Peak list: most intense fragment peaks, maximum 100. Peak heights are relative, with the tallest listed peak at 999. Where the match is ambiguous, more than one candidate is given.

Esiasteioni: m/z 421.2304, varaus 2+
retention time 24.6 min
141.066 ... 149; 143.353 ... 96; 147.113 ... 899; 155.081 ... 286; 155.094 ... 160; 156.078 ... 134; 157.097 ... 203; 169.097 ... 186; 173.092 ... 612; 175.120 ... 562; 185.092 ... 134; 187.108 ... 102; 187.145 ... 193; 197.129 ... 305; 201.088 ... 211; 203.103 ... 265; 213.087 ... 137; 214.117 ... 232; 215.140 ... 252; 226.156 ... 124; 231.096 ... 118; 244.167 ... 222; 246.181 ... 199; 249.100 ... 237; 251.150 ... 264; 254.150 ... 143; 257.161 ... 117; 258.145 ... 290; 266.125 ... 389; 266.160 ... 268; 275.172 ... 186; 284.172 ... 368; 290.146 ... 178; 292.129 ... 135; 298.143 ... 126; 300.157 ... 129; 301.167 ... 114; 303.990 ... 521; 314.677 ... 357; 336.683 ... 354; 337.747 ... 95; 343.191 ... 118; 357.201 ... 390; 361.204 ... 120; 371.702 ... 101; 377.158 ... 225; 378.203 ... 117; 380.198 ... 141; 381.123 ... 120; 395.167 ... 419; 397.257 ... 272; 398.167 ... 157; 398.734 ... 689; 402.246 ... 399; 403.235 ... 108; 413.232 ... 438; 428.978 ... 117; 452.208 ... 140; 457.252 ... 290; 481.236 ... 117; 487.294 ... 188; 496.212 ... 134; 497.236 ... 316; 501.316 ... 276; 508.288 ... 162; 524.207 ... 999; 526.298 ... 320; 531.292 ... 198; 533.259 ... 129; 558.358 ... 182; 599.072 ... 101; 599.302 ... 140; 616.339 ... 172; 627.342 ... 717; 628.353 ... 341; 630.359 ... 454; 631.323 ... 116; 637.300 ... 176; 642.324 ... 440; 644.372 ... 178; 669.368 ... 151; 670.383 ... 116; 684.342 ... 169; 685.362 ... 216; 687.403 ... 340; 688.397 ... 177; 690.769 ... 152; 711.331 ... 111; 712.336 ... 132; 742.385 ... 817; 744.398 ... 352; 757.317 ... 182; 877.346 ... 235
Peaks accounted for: y7 at 742.385; y1 at 175.120; y5²⁺ at 314.677; y5 at 628.353; b3 at 214.117; y6 at 685.362; b2 at 157.097; y4 at 531.292; y2 at 290.146; y6²⁺ at 343.191; y3 at 403.235; y7²⁺ at 371.702
ID: VGGPQLDR (probable)
Share of listed intensity explained: 15%
Bonds covered: 7 of 7
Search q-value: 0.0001
Protein: Mitotic deacetylase associated SANT domain protein (MIDEAS, E1BI11)
Protein positions: 172-179
Organism: Bos taurus
Neutral mass: 840.446 Da

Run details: Organism: Bos taurus. Recorded for this sample: material: testes parenchyma. The digest was prepared with trypsin. Precursors were fragmented using HCD; instrument: Q Exactive.